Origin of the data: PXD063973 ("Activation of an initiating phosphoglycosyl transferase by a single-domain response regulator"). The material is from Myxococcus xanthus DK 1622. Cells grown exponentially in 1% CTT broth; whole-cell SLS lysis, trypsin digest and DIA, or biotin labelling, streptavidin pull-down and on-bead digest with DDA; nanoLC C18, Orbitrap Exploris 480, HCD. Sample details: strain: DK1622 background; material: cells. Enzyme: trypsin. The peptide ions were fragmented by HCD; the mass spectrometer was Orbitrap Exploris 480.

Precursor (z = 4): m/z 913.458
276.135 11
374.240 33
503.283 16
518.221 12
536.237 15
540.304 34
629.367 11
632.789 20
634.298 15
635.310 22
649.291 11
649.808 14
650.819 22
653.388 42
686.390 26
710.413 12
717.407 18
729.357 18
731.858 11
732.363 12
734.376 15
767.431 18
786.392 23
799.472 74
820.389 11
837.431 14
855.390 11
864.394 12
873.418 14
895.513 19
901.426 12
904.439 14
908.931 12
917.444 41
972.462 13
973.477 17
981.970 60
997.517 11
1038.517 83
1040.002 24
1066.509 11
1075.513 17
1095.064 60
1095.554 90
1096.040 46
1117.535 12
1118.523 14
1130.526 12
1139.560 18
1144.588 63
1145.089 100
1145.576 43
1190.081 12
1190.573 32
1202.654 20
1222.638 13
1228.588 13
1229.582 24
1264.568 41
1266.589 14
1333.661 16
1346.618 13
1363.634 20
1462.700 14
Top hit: VSAYDVVEETNGVVLLEC(cam)NEEVTQEKVDELLK
Reliability: 90%
PTMs: carbamidomethylation on C18
Molecular formula: C157H256N38O59S
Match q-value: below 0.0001
From protein: DNA-directed RNA polymerase subunit beta (rpoB, Q1D7U3)
Location: 318-349
Measured neutral mass: 3649.803 Da
Explained peaks: 1202.65 is y10+; 837.43 is y14++; 917.44 is y15++; 981.97 is y16++; 1038.52 is y17++; 1095.06 is y18++; 1144.59 is y19++; 1222.64 is y21++; 536.24 is b5+; 635.31 is b6+; 734.38 is b7+; 1264.57 is b12+; 1363.63 is b13+; 1462.70 is b14+; 908.93 is y15-NH3++; 518.22 is b5-H2O+; 1075.51 is b10-H2O+; 1346.62 is b13-NH3+; 1145.09 is y19++ M+1